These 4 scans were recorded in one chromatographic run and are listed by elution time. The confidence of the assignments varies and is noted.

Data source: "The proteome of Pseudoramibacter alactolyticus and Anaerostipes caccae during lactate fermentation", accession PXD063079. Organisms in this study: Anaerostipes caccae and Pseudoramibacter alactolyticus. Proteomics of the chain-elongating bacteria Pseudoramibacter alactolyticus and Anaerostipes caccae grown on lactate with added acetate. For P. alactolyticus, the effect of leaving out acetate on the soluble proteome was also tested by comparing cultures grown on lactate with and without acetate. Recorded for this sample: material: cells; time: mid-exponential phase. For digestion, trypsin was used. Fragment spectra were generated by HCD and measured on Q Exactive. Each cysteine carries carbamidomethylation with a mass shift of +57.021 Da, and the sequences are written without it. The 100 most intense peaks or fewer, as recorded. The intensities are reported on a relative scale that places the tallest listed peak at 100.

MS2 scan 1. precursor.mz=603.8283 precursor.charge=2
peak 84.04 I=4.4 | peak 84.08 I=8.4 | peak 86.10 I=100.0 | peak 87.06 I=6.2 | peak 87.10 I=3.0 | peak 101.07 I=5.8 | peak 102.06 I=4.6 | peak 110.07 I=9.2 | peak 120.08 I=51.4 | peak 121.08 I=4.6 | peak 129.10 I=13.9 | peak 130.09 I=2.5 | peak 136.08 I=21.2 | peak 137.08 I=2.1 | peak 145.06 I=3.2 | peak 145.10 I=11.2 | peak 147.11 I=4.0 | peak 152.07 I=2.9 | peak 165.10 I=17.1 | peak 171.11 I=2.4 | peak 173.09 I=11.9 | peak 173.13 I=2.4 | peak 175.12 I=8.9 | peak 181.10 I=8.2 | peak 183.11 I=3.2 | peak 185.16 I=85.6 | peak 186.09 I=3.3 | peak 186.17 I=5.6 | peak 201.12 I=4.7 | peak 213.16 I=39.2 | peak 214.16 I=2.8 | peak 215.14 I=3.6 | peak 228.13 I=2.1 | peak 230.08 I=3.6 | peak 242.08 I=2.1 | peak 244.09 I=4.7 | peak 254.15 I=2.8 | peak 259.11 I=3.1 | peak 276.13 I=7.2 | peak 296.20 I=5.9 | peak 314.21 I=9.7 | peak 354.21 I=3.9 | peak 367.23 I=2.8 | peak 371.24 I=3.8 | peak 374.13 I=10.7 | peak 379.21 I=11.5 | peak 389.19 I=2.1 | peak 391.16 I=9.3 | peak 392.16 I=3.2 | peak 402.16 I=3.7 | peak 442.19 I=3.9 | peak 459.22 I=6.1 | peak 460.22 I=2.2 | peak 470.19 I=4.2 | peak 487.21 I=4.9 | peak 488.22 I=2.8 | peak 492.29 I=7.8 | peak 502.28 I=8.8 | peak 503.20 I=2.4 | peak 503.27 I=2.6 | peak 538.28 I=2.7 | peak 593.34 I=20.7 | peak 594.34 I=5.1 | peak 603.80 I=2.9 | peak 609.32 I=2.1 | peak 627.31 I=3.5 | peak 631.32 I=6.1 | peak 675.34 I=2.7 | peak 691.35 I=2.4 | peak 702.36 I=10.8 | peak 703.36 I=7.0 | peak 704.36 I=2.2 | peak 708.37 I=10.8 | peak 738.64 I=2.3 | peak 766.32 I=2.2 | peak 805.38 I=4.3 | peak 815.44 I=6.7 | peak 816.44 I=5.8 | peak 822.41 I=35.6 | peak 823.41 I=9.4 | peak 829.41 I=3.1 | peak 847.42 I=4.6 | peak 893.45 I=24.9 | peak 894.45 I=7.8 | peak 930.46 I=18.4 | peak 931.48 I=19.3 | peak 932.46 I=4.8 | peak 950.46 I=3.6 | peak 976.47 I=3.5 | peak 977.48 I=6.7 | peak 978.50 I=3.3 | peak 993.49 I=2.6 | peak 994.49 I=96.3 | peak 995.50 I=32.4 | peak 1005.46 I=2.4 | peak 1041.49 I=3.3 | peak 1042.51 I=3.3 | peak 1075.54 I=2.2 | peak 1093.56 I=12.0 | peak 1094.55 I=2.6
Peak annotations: Imm-L/I at 86.10, y9 at 994.49, a2 at 185.16, Imm-F at 120.08, b2 at 213.16, y7 at 822.41, y9 isotope at 995.50, y8 at 893.45, y5 at 593.34, y10 at 1093.56, int. TA at 173.09, y3 at 379.21, int. TA-CO at 145.10, y6 at 708.37, b3 at 314.21, y7 isotope at 823.41, y8 isotope at 894.45, y4 at 492.29, y9-NH3 at 977.48, Imm-N at 87.06, b3-H2O at 296.20, a2 isotope at 186.17, y5 isotope at 594.34, int. VT at 201.12, Imm-F isotope at 121.08, y7-NH3 at 805.38, int. TANN(deam) at 402.16, int. NN(deam) at 230.08, int. TI at 215.14, y9-H2O at 976.47, int. AN at 186.09, int. VT-H2O at 183.11, Imm-L/I isotope at 87.10, b4-H2O at 367.23, b2 isotope at 214.16, y10-H2O^2+ at 538.28, y6-NH3 at 691.35, int. VT-CO at 173.13, int. IG at 171.11
Rank 1: IVTANN(deam)TIGRF (confident)
Species: Pseudoramibacter alactolyticus; Precursor neutral mass: 1205.642 Da

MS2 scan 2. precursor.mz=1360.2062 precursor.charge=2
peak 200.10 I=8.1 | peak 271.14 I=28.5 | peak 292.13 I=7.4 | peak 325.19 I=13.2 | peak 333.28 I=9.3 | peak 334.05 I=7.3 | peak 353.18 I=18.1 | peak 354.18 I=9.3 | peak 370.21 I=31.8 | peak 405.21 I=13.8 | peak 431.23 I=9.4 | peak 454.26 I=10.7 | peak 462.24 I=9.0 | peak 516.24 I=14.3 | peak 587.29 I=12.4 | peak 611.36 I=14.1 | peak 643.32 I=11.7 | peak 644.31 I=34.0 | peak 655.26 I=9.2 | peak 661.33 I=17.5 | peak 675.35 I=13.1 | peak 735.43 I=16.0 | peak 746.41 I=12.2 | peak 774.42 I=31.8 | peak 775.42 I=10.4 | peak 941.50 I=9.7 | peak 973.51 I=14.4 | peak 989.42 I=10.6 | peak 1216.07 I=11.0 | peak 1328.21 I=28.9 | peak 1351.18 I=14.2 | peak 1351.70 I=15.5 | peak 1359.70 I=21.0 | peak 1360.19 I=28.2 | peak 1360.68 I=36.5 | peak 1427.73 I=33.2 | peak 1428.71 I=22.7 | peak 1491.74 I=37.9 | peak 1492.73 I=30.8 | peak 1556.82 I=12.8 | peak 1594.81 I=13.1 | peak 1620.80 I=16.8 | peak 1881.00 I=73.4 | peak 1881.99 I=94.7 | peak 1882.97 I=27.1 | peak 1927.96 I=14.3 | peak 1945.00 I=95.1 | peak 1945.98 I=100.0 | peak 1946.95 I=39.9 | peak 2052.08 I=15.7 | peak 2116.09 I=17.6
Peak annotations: y18 at 1945.00, y18-CH4SO at 1881.00, y14 at 1491.74, precursor^2+ 2nd isotope at 1360.68, b7-NH3 at 644.31, y14-CH4SO at 1427.73, b8 at 774.42, b4 at 370.21, b3 at 271.14, precursor^2+ isotope at 1360.19, precursor^2+ at 1359.70, b4-NH3 at 353.18, b7 at 661.33, b5-NH3 at 516.24, y18-NH3 at 1927.96, precursor-NH3^2+ at 1351.18, int. AAVY at 405.21, b6-NH3 at 587.29, b15-NH3^2+ at 746.41, b7-H2O at 643.32, int. PVEK at 454.26, b8 isotope at 775.42, y5-CH4SO at 431.23, b4-NH3 isotope at 354.18, y6 at 655.26, b2 at 200.10
Rank 1: QAAVYAGIPVEKPALTLNNLCGSGM(ox)K at M+1 (leaning)
Precursor neutral mass: 2718.398 Da (M+1 peak)

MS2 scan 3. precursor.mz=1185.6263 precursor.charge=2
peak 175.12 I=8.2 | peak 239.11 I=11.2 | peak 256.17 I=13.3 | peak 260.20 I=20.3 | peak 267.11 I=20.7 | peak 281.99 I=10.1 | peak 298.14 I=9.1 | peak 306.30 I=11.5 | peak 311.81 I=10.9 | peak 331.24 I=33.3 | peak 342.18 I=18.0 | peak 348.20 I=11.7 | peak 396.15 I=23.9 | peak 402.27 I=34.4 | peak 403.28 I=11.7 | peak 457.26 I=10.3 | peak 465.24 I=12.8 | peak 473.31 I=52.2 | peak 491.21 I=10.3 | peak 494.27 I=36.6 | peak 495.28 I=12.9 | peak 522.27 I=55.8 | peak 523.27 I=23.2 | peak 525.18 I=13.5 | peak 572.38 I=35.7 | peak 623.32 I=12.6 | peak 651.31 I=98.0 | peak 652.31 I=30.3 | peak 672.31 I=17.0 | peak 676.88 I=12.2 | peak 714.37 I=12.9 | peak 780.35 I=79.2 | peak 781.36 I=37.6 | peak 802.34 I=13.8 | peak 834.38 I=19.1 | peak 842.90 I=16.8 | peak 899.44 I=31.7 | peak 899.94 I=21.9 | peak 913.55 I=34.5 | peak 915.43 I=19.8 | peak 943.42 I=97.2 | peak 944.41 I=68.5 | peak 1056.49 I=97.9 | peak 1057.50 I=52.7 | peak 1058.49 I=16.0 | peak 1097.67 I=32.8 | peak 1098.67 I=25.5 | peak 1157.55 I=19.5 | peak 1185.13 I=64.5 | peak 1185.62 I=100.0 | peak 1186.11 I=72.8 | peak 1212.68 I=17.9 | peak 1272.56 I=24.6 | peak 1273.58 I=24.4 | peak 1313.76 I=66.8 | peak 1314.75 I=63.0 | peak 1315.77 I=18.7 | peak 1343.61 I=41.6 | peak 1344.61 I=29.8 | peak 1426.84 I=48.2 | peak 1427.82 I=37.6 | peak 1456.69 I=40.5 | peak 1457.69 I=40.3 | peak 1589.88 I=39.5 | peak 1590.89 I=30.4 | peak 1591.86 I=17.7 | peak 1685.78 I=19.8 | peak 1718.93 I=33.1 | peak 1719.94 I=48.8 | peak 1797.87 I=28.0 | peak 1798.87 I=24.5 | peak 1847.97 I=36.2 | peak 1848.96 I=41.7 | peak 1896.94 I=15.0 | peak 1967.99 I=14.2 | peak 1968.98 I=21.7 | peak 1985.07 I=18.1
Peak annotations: b6 at 651.31, b9 at 1056.49, b8 at 943.42, b7 at 780.35, b8 isotope at 944.41, y13 at 1313.76, b5 at 522.27, b9 isotope at 1057.50, y5 at 473.31, y16 isotope at 1719.94, y14 at 1426.84, y17 isotope at 1848.96, b12 at 1343.61, b13 at 1456.69, b13 isotope at 1457.69, y15 at 1589.88, b7 isotope at 781.36, a5 at 494.27, y17 at 1847.97, y6 at 572.38, y9 at 913.55, y4 at 402.27, y3 at 331.24, y16 at 1718.93, y11 at 1097.67, b16^2+ at 899.44, y15 isotope at 1590.89, b6 isotope at 652.31, b12 isotope at 1344.61, b16 at 1797.87, y11 isotope at 1098.67, b11 at 1272.56, b16 isotope at 1798.87, int. EHE at 396.15, b5 isotope at 523.27, b16^2+ isotope at 899.94, b18 isotope at 1968.98, int. EH at 267.11, y2 at 260.20, b10 at 1157.55, b15-NH3^2+ at 834.38, int. INN at 342.18, y12 at 1212.68, b12^2+ at 672.31, b15^2+ at 842.90, b17 at 1896.94, b18 at 1967.99, b3 at 256.17, y4 isotope at 403.28, int. EH-CO at 239.11
Rank 1: AALEHEEYITDAINNIVAAAIK at M+1 (confident)
Species: Pseudoramibacter alactolyticus; Precursor neutral mass: 2369.238 Da (M+1 peak)

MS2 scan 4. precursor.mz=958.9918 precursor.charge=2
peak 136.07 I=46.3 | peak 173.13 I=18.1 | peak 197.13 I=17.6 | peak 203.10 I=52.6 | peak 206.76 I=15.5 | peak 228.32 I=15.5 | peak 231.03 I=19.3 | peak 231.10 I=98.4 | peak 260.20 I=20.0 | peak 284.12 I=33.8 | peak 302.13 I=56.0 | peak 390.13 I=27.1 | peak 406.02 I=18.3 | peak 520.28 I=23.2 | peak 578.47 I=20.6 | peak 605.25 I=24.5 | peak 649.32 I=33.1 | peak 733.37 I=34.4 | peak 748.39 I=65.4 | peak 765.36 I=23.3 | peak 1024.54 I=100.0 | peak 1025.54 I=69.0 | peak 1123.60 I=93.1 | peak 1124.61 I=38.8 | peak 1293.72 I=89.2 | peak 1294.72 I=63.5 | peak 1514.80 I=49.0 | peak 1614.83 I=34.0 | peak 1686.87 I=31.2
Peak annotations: y8 at 1024.54, b2 at 231.10, y9 at 1123.60, y11 at 1293.72, y8 isotope at 1025.54, y6 at 748.39, y11 isotope at 1294.72, b3 at 302.13, a2 at 203.10, Imm-Y at 136.07, y14 at 1614.83, b3-H2O at 284.12, y5 at 649.32, int. EEM at 390.13, b6-H2O at 605.25, y4 at 520.28, y2 at 260.20
Rank 1: TEATGYGLVYIVEEMLK at M+1 (confident)
Species: Pseudoramibacter alactolyticus; Precursor neutral mass: 1915.969 Da (M+1 peak)